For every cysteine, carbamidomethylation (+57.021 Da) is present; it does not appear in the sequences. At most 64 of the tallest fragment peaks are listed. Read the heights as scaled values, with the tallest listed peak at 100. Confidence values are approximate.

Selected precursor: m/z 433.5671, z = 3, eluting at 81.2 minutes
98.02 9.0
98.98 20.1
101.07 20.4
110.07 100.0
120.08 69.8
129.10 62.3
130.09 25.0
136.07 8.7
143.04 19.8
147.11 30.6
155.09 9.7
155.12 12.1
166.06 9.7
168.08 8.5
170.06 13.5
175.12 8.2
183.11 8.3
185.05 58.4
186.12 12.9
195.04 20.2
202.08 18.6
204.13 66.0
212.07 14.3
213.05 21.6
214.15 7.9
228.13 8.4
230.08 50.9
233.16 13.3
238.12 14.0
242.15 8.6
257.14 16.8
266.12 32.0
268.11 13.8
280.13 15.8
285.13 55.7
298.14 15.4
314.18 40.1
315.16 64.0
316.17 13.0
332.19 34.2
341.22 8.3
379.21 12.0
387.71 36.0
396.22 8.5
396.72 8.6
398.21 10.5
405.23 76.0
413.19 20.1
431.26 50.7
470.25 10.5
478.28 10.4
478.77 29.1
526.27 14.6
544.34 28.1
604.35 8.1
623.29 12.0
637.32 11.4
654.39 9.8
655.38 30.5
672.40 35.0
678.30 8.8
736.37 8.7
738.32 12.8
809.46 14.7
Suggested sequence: DNLFHQIVQGK
Probability correct: 99%
PTMs: none
Monoisotopic mass: 1297.6779 Da
Error: +1.2 ppm
Explained intensity: 74%
Bonds covered: 9 of 10
Protein match: CASK (MEDL_45082, A0A8S3TFD3)
Protein's organism: Mytilus edulis
Observed mass: 1297.679 Da
Matched peaks: H immonium at 110.07 | y7++ at 405.23 | F immonium at 120.08 | y2 at 204.13 | a3 at 315.16 | y1-H2O at 129.10 | FH internal at 285.13 | b2 at 230.08 | y4 at 431.26 | y3-H2O at 314.18 | y6 at 672.40 | y3 at 332.19 | HQ internal at 266.12 | y1 at 147.11 | y6-NH3 at 655.38 | y8++ at 478.77 | y5 at 544.34 | y1-NH3 at 130.09 | b2-NH3 at 213.05 | Q immonium at 101.07 | FHQ internal at 413.19 | a2 at 202.08 | FH-CO internal at 257.14 | y7 at 809.46 | LFHQ internal at 526.27 | b2-H2O at 212.07 | y2-H2O at 186.12 | b6-NH3 at 738.32 | HQI internal at 379.21 | LFH internal at 398.21 | y8-NH3++ at 470.25 | HQIV internal at 478.28 | y7-NH3++ at 396.72 | QI internal at 242.15 | NL internal at 228.13 | QIV internal at 341.22 | QI-CO internal at 214.15

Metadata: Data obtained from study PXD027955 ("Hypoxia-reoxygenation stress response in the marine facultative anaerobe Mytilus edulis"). Sample origin: Mytilus edulis. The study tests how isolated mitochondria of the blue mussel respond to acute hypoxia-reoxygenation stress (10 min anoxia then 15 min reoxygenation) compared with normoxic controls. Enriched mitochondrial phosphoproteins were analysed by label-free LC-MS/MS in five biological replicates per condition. Conditions of this sample: material: digestive gland mitochondria; extract: phosphoprotein enrichment; treatment: normoxic control. The sample was digested using trypsin. The instrument used was Q Exactive.